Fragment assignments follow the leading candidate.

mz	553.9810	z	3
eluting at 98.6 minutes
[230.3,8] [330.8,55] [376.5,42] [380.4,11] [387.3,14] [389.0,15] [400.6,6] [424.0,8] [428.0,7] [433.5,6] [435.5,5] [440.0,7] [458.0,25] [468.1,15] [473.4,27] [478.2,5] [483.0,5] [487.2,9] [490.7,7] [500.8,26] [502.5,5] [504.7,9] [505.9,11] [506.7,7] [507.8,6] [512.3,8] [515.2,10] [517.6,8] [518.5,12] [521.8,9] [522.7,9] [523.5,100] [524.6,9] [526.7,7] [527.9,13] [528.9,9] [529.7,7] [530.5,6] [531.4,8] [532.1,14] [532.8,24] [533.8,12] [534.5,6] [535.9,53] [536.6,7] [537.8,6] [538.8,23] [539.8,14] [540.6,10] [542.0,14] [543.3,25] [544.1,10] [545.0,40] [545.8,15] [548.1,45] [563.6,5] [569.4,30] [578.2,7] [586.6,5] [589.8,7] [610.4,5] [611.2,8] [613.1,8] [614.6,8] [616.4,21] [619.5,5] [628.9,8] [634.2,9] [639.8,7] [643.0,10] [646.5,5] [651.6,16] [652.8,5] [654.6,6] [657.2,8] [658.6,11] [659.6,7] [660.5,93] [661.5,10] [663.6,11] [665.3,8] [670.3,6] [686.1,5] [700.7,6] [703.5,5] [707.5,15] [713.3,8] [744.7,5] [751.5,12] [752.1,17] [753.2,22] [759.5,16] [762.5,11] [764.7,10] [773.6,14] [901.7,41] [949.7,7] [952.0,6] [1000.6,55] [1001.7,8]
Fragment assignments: y1 at 376.5, y2 at 523.5, y3 at 660.5, y4 at 759.5, y4^2 at 380.4, y8^2 at 658.6, b2 at 531.4, b4 at 773.6, b4^2 at 387.3, b5 at 901.7, b7^2 at 569.4, b8^2 at 643.0, y3^2 or b3^2 at 330.8, b6^2 or y6^2 at 500.8, b6 or y6 at 1000.6, prec-18^3 at 548.1, y2+i at 524.6, y3+i at 661.5
Potential peptides:
1) [TMT6plex]-DWELQVHFK[TMT6plex] 0.99
Modifications: a TMT 6/10/11-plex tag on the N-terminus and a TMT 6/10/11-plex tag on K9
Molecular formula: C73[13C]8H120N16[15N]2O19
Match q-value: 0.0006
Species: Mus musculus
Order taken from the database: E3-L4

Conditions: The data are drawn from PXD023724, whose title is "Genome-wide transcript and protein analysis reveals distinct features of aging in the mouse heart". The sample analysed here came from Mus musculus. Conditions of this sample: strain: Diversity Outbred; material: heart; mixed in run: 10 mice of ages 6, 12 and 18 months, both sexes. The protein sample was treated with trypsin for digestion. For these measurements the instrument was Orbitrap Fusion and fragmentation was done by CID. Fragment m/z values are accurate only to about 0.5.